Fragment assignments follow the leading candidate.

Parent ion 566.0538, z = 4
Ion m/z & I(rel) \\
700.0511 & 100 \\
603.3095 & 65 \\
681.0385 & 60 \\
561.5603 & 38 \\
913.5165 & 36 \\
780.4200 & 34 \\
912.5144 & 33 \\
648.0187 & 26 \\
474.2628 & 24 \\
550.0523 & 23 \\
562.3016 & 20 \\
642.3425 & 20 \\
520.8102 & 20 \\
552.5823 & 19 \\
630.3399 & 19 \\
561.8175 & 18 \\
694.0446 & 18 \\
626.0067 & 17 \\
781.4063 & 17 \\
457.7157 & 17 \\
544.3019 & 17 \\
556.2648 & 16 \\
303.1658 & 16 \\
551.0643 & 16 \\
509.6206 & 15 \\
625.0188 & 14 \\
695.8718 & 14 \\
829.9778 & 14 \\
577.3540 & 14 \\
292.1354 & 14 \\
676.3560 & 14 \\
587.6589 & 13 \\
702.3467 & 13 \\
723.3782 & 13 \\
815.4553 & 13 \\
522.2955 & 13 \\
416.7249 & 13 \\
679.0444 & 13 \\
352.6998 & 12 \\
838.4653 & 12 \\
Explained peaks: y4 (474.2628), y5 +E (603.3095), y7 +LV (815.4553), y8 +P (912.5144), y9(2+) +K (520.8102), y10(2+) +L (577.3540), y16(3+) (648.0187), y17(3+) +V (681.0385), y18(3+) +G (700.0511), b7(2+) (416.7249), b13(2+) (780.4200), y11-NH3(2+) (642.3425), precursor-CH4SO(4+) (550.0523), precursor-H2O(4+) (561.5603), y8 13C (913.5165)
Putative peptide: YGVNRLEEM[Oxidation]LKPLVEEGLR, confident
Mods: oxidation on M9 | Formula: C99H165N27O31S | Theoretical neutral mass: 2260.1886 Da | Precursor error: -1.1 ppm | Explained intensity: 57% | Bonds covered: 11 of 18 | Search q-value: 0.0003 | Source protein: Delta-aminolevulinic acid dehydratase (ALAD, Q58DK5) | Residues: 56-74 | Precursor neutral mass: 2260.186 Da

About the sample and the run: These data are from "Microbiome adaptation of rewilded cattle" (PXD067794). Taxon: Bos taurus. Microbial cells washed off faeces with tert-butanol/Tween buffer, bead-beaten in SDS lysis buffer, cleaned by SDS-PAGE, in-gel trypsin digestion; nano-LC-MS/MS on a timsTOF Pro. Recorded for this sample: material: feces; setting: rewilded free-ranging herd, forest and coastal foraging; extract: microbial cell protein, in-gel tryptic digest. The enzyme used for digestion was trypsin. These spectra were measured on timsTOF Pro.